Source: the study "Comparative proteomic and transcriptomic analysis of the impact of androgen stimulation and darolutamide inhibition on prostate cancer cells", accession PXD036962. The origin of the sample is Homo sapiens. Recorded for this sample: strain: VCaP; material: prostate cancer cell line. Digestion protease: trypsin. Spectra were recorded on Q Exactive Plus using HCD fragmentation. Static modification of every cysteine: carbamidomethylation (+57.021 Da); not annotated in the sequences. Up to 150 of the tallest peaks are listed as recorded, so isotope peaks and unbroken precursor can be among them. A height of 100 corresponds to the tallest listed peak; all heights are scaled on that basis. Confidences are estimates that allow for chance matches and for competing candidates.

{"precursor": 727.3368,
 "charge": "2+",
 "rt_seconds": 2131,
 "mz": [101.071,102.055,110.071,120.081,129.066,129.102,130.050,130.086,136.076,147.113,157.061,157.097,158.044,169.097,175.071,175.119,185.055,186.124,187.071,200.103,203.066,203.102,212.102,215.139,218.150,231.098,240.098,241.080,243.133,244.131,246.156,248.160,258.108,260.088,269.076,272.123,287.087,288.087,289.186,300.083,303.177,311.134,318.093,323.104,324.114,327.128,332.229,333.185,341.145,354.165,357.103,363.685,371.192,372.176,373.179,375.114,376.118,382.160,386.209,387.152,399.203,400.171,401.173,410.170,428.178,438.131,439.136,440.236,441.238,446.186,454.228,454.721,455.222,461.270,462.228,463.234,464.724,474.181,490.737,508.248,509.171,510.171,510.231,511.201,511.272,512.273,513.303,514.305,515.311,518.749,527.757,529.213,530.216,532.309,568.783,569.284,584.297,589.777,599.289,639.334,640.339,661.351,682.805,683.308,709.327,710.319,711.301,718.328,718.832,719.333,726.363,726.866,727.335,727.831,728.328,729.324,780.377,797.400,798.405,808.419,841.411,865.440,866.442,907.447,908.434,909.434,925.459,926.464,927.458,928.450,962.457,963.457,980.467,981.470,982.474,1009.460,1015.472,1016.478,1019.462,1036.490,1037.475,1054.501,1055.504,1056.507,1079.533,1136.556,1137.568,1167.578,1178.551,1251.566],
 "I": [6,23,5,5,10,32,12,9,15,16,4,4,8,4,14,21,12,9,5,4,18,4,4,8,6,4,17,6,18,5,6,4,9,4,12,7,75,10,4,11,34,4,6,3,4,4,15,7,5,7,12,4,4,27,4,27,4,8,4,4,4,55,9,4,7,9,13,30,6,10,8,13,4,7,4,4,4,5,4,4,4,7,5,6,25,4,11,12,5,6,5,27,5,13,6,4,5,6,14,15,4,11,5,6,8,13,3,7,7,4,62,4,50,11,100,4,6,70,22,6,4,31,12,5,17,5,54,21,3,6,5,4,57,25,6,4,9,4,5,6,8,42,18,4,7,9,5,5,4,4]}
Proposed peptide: (+27.99)-EELEQASQAHGAR
ID confidence: fairly high, 90%
Modified residues: formylation on the N-terminus | Molecular formula: C58H92N20O24 | Theoretical neutral mass: 1452.6593 Da | Bond coverage: 12 of 12 | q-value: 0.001 | Organism: Homo sapiens
Marked peaks:
- 175.119: y1
- 246.156: y2
- 303.177: y3
- 440.236: y4
- 511.272: y5
- 639.334: y6
- 363.685: y7^2
- 797.400: y8
- 399.203: y8^2
- 925.459: y9
- 1054.501: y10
- 527.757: y10^2
- 1167.578: y11
- 584.297: y11^2
- 158.044: b1
- 287.087: b2
- 400.171: b3
- 529.213: b4
- 780.377: y8-NH3
- 907.447: y9-H2O
- 908.434: y9-NH3
- 454.228: y9-H2O^2
- 454.721: y9-NH3^2
- 1036.490: y10-H2O
- 1037.475: y10-NH3
- 518.749: y10-H2O^2
- 269.076: b2-H2O
- 382.160: b3-H2O
- 511.201: b4-H2O
- 130.050: a1
- 372.176: a3
- 718.328: prec-H2O^2
- 727.335: prec^2
- 129.066: internal GA
- 200.103: internal QA
- 215.139: internal EL-CO
- 240.098: internal EQ-H2O
- 243.133: internal EL
- 258.108: internal EQ
- 371.192: internal LEQ
- 101.071: imm. Q
- 102.055: imm. E
- 110.071: imm. H
- 373.179: a3+i
- 401.173: b3+i
- 441.238: y4+i
- 455.222: y9-NH3^2+i
- 512.273: y5+i
- 530.216: b4+i
- 640.339: y6+i
- 718.832: prec-H2O^2+i
- 719.333: prec-H2O^2+2i
- 727.831: prec^2+i
- 798.405: y8+i
- 909.434: y9-NH3+i
- 926.464: y9+i
- 1055.504: y10+i
- 1056.507: y10+2i